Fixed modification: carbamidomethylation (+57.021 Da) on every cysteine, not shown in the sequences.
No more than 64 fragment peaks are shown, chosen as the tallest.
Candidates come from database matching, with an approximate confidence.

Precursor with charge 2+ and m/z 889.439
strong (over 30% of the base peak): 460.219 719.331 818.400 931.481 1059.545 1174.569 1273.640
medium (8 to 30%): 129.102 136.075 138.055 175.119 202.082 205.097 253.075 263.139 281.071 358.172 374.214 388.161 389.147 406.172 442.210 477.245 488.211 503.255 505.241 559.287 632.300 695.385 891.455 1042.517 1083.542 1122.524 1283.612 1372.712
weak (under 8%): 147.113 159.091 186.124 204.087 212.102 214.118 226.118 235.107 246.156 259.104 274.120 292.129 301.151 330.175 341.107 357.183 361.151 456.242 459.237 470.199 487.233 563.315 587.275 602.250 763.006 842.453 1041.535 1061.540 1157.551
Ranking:
- FGSNVVDQLVSEEQAR	0.99
Modified residues: none
Molecular formula: C75H120N22O28
Bonds covered: 14 of 15
Peak assignments: y11+ at 1273.640; y10+ at 1174.569; b7+ at 719.331; y7+ at 818.400; b10+ at 1059.545; y8+ at 931.481; a5+ at 477.245; b5+ at 505.241; y1+ at 175.119; b10-NH3+ at 1042.517; b4+ at 406.172; y4+ at 503.255; internal SN at 202.082; y12+ at 1372.712; b5-NH3+ at 488.211; y3+ at 374.214; internal GSNV at 358.172; b4-H2O+ at 388.161; b2+ at 205.097; y5+ at 632.300; b4-NH3+ at 389.147; internal NV-CO at 186.124; y2+ at 246.156; internal GSN at 259.104; internal NV at 214.118; internal SNV at 301.151; b3+ at 292.129; y10-NH3+ at 1157.551; b3-H2O+ at 274.120; b5-H2O+ at 487.233; b10-H2O+ at 1041.535; internal VDQL at 456.242

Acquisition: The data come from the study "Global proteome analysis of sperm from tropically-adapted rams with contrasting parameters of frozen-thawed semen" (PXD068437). The sample was obtained from Ovis aries. Recorded for this sample: strain: hair sheep. The proteins had been digested by trypsin. These spectra were measured on Q Exactive Plus.